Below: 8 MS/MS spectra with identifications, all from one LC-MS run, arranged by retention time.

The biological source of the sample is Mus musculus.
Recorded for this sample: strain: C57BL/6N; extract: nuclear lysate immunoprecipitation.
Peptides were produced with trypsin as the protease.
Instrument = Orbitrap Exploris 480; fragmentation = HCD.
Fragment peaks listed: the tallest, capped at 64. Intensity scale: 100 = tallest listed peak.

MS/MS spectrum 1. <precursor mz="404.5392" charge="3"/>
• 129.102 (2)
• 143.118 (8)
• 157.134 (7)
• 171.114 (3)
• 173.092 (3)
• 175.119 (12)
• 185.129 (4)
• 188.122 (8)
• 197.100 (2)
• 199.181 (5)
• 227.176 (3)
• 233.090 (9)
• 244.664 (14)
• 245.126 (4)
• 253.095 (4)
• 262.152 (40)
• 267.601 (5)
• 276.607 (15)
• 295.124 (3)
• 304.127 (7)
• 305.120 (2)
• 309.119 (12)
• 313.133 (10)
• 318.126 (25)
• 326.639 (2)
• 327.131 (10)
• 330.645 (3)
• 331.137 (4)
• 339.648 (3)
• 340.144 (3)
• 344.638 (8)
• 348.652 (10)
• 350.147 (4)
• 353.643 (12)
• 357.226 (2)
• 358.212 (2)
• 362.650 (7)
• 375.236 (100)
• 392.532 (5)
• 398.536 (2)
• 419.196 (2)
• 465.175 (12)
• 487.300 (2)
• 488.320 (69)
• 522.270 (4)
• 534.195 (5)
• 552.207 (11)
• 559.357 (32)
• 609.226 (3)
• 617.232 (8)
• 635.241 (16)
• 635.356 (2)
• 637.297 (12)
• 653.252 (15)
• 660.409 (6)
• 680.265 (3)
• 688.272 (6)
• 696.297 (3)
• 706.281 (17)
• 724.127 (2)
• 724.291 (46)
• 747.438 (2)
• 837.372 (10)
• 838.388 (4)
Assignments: AL-CO internal = 157.134 | TA internal = 173.092 | y1 = 175.119 | AL internal = 185.129 | y3++ = 188.122 | LL-CO internal = 199.181 | LL internal = 227.176 | b4++ = 233.090 | y4++ = 244.664 | y2-NH3 = 245.126 | DH internal = 253.095 | y2 = 262.152 | b5-H2O++ = 267.601 | b5++ = 276.607 | b6-H2O++ = 318.126 | b6++ = 327.131 | b3 = 350.147 | b7-H2O++ = 353.643 | y3-H2O = 357.226 | y3-NH3 = 358.212 | b7++ = 362.650 | y3 = 375.236 | p-H2O+++ = 398.536 | b8++ = 419.196 | b4 = 465.175 | y4 = 488.320 | b5-H2O = 534.195 | b5 = 552.207 | y5 = 559.357 | b6-H2O = 635.241 | b6 = 653.252 | y6 = 660.409 | a7 = 696.297 | b7-H2O = 706.281 | b7 = 724.291 | y7 = 747.438 | b8 = 837.372
Top candidate: PDHDSTALLSR, near certain
Modifications: none; Organism: Mus musculus; Order taken from the database: P1-H3

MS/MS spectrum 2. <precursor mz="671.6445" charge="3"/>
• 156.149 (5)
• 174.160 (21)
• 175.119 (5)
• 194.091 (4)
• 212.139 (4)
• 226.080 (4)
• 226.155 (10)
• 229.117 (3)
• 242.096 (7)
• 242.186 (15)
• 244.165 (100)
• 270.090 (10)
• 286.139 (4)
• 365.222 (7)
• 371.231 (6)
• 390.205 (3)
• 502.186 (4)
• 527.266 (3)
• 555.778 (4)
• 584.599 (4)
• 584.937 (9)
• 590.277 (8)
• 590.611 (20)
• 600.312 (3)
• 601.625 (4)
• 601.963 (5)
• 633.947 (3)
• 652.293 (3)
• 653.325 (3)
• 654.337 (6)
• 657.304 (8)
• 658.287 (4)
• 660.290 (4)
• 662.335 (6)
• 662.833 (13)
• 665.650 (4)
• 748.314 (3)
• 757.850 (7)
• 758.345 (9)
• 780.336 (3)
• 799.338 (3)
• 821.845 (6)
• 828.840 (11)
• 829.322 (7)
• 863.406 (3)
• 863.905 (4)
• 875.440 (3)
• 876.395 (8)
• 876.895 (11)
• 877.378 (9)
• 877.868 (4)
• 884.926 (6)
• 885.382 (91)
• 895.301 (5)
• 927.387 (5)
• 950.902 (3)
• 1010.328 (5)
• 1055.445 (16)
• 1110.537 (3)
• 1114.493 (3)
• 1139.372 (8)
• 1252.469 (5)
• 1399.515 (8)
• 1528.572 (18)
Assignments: y2-H2O = 226.155 | b2 = 242.186 | y2 = 244.165 | b3 = 371.231 | EFL internal = 390.205 | DDDR internal = 502.186 | y15+++ = 633.947 | y12++ = 748.314 | y13++ = 821.845 | b7 = 875.440 | y14-NH3++ = 877.868 | b14++ = 885.382
Top candidate: LKEFLEDYDDDRDDPK, very likely
Modifications: none; Organism: Mus musculus; Order taken from the database: L5-D7, Y8-D14, P15-K16

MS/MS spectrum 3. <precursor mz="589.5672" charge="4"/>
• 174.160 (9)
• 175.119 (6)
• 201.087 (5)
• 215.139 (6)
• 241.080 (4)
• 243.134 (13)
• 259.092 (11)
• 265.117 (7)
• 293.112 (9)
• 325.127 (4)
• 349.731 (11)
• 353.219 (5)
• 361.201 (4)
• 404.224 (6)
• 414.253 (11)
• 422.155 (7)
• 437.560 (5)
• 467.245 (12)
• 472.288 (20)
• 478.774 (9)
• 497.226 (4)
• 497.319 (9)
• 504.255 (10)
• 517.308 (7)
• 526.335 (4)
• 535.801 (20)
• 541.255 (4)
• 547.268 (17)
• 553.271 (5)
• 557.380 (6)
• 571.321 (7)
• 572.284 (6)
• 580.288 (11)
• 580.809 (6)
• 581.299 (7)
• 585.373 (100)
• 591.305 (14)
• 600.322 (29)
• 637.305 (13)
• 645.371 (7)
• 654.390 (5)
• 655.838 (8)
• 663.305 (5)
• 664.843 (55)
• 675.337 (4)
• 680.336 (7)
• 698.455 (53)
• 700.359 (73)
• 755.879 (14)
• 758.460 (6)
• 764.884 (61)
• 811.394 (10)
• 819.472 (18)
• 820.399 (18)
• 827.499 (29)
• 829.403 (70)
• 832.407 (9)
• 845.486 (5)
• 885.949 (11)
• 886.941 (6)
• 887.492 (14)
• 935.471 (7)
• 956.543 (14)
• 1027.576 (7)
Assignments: y1 = 175.119 | EA internal = 201.087 | LT internal = 215.139 | EE-H2O internal = 241.080 | IE internal = 243.134 | EE internal = 259.092 | b6++ = 349.731 | b7++ = 414.253 | y12+++ = 467.245 | b4 = 472.288 | b8++ = 478.774 | y4 = 497.319 | y9++ = 535.801 | y14+++ = 553.271 | a5 = 557.380 | b5 = 585.373 | y10++ = 600.322 | y11-H2O++ = 655.838 | y11++ = 664.843 | b6 = 698.455 | y12++ = 700.359 | y13-H2O++ = 755.879 | y13++ = 764.884 | y14-H2O++ = 820.399 | b7 = 827.499 | y14++ = 829.403 | y15++ = 885.949 | b8 = 956.543 | b9 = 1027.576
Top candidate: RLTTIIEEAEETQESKPKPR, near certain
Modifications: none; Organism: Mus musculus; Order taken from the database: R1-T4, T12-K16, P17-P19

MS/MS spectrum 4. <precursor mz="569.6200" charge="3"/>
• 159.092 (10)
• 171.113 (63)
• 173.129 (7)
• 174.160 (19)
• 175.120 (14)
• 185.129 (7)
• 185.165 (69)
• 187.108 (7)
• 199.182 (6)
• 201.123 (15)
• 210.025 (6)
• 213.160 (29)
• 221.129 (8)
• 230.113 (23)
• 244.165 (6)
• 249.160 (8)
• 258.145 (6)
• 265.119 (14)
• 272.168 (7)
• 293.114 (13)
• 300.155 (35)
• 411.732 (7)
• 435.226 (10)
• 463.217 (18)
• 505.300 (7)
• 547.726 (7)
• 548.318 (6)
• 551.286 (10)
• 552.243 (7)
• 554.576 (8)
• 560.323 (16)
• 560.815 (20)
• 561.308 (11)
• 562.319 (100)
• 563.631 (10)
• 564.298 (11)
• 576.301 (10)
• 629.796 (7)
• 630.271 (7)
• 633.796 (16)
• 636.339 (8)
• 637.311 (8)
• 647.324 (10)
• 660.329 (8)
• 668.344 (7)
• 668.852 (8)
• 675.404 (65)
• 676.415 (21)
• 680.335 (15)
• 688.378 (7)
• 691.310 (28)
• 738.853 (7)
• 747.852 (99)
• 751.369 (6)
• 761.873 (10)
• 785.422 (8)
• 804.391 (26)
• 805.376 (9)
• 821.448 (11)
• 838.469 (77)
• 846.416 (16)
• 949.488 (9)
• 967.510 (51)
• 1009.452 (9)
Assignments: a2 = 185.165 | b2 = 213.160 | y10++ = 633.796 | y5 = 636.339 | y11++ = 691.310 | y12-H2O++ = 738.853 | y12++ = 747.852 | y6 = 751.369 | y13++ = 804.391 | y8 = 1009.452
Top candidate: VILDEKEEDEFNVK, near certain
Modifications: none; Order taken from the database: E5-K6, E10-K14

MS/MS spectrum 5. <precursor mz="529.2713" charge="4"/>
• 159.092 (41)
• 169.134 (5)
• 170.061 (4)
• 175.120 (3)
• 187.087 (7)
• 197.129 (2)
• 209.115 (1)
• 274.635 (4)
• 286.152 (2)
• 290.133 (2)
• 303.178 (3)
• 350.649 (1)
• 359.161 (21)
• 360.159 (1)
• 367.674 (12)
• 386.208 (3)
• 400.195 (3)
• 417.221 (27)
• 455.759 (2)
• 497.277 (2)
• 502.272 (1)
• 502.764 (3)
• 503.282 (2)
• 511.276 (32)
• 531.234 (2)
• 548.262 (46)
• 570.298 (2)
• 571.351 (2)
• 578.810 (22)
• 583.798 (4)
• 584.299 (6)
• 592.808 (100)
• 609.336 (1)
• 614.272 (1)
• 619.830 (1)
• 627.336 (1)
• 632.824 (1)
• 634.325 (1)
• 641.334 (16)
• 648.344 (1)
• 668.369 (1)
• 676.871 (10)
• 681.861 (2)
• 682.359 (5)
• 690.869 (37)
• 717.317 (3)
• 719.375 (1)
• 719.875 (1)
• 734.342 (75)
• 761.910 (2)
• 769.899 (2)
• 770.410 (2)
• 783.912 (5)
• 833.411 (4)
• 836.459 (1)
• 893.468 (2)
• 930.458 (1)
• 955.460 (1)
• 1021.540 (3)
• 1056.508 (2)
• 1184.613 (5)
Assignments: W immonium = 159.092 | PV-CO internal = 169.134 | y1 = 175.120 | PV internal = 197.129 | y3++ = 209.115 | y4++ = 274.635 | y2-NH3 = 286.152 | y2 = 303.178 | y5-NH3++ = 359.161 | y5++ = 367.674 | y3-NH3 = 400.195 | y3 = 417.221 | b9-H2O++ = 502.272 | b9-NH3++ = 502.764 | b9++ = 511.276 | y4-NH3 = 531.234 | y4 = 548.262 | b5 = 571.351 | b10-H2O++ = 583.798 | b10-NH3++ = 584.299 | b10++ = 592.808 | b11-NH3++ = 632.824 | b11++ = 641.334 | b12-H2O++ = 681.861 | b12-NH3++ = 682.359 | b12++ = 690.869 | y5-NH3 = 717.317 | y5 = 734.342 | b13++ = 783.912 | y6 = 833.411 | b7 = 836.459 | y7 = 930.458 | b9 = 1021.540 | b10 = 1184.613
Top candidate: KTLLDQHGQYPVWMNQR, near certain
Modifications: none; Organism: Mus musculus; Order taken from the database: K1-D5, Q6-H7, G8-Q9

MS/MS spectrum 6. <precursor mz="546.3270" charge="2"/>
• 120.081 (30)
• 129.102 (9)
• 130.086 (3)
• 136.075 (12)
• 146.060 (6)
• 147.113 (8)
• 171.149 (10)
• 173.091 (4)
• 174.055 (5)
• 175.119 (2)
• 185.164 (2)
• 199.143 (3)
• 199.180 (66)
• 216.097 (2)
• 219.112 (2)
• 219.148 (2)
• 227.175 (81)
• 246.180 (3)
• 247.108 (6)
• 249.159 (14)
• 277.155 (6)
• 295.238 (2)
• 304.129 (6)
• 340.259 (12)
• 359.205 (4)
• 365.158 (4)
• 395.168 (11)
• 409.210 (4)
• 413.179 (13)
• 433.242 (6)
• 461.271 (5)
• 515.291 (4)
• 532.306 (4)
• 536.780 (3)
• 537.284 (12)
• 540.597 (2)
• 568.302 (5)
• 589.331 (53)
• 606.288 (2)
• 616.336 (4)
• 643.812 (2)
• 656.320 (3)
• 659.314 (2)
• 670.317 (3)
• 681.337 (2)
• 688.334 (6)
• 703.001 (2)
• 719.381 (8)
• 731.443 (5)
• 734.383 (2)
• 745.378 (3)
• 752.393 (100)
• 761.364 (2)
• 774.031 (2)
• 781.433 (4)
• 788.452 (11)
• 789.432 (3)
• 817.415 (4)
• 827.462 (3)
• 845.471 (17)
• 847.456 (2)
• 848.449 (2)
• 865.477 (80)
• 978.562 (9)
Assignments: y1-H2O = 129.102 | y1-NH3 = 130.086 | Y immonium = 136.075 | y1 = 147.113 | a2 = 199.180 | TN internal = 216.097 | b2 = 227.175 | IY-CO internal = 249.159 | IY internal = 277.155 | b3 = 340.259 | y7++ = 433.242 | y5 = 589.331 | y6-H2O = 734.383 | y6 = 752.393 | y7-NH3 = 848.449 | y7 = 865.477 | y8 = 978.562
Top candidate: IIIYTNNLK, near certain
Modifications: none; Organism: Mus musculus; Order taken from the database: T5-L8

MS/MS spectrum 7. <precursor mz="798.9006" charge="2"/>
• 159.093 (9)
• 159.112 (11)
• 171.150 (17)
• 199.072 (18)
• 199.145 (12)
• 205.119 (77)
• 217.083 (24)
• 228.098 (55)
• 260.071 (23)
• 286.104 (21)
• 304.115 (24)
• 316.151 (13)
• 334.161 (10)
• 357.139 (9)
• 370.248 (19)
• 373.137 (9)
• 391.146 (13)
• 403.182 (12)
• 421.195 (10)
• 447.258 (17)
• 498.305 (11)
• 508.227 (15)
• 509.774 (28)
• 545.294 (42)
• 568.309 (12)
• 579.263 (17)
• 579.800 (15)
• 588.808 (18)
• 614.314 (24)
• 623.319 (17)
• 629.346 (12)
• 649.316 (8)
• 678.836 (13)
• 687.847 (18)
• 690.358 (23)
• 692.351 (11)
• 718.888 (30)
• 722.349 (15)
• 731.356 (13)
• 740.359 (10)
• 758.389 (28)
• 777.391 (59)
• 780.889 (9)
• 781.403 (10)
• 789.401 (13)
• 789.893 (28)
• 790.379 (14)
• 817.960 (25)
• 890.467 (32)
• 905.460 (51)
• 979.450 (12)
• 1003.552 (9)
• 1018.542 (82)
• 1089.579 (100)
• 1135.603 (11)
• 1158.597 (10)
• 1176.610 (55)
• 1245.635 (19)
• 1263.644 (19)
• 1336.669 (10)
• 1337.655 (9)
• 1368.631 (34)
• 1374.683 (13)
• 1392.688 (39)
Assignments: SE-H2O internal = 199.072 | y2 = 205.119 | SE internal = 217.083 | SSE-H2O internal = 286.104 | SSE internal = 304.115 | y3-H2O = 316.151 | y3 = 334.161 | b4 = 370.248 | SSES internal = 391.146 | y4-H2O = 403.182 | y4 = 421.195 | b5 = 498.305 | y5 = 508.227 | b9++ = 509.774 | b10++ = 545.294 | y6 = 579.263 | b11-H2O++ = 579.800 | b11++ = 588.808 | b12-H2O++ = 623.319 | b6 = 629.346 | b13-H2O++ = 687.847 | y7 = 692.351 | b14-H2O++ = 731.356 | b14++ = 740.359 | b7 = 758.389 | p-H2O++ = 789.893 | b8 = 905.460 | b9 = 1018.542 | b10 = 1089.579 | b11-H2O = 1158.597 | b11 = 1176.610 | b12-H2O = 1245.635 | b12 = 1263.644 | b13-H2O = 1374.683 | b13 = 1392.688
Top candidate: KAAVQMEFLASSESV, near certain
Modifications: none; Organism: Mus musculus; Order taken from the database: K1-V4

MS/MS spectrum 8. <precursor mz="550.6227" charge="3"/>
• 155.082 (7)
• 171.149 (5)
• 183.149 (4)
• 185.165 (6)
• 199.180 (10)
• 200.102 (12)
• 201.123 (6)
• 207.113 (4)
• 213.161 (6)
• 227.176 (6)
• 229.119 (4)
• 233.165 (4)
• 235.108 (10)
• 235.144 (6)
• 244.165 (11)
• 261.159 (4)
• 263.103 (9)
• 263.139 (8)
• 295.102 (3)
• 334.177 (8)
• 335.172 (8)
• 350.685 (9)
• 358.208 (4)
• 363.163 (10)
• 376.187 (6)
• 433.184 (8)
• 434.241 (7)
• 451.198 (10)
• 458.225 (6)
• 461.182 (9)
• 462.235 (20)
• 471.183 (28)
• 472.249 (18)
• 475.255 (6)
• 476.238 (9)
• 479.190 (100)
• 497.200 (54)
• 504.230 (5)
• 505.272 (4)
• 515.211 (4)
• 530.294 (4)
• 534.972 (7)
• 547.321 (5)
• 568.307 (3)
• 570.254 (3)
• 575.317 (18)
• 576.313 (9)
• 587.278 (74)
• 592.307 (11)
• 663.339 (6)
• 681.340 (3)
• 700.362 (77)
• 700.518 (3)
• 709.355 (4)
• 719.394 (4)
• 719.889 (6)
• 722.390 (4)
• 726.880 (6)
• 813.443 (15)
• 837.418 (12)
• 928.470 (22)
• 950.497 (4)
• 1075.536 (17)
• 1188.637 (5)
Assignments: VI-CO internal = 185.165 | II-CO internal = 199.180 | b3 = 200.102 | DI-CO internal = 201.123 | AY-CO internal = 207.113 | VI internal = 213.161 | II internal = 227.176 | DI internal = 229.119 | IF-CO internal = 233.165 | AY internal = 235.108 | YV-CO internal = 235.144 | y2 = 244.165 | IF internal = 261.159 | FD internal = 263.103 | YV internal = 263.139 | AYV internal = 334.177 | a4 = 335.172 | y6++ = 350.685 | y3 = 358.208 | b4 = 363.163 | IFD internal = 376.187 | a5 = 434.241 | b5 = 462.235 | y4 = 472.249 | VIFD internal = 475.255 | a6 = 547.321 | y5-NH3 = 570.254 | b6 = 575.317 | y5 = 587.278 | y6 = 700.362 | b7 = 722.390 | y7 = 813.443 | b8 = 837.418 | y8 = 928.470 | b9 = 950.497 | y9 = 1075.536 | y10 = 1188.637
Top candidate: GAAYVIFDIIDNNPK, near certain
Modifications: none; Organism: Mus musculus; Order taken from the database: G1-A3, P14-K15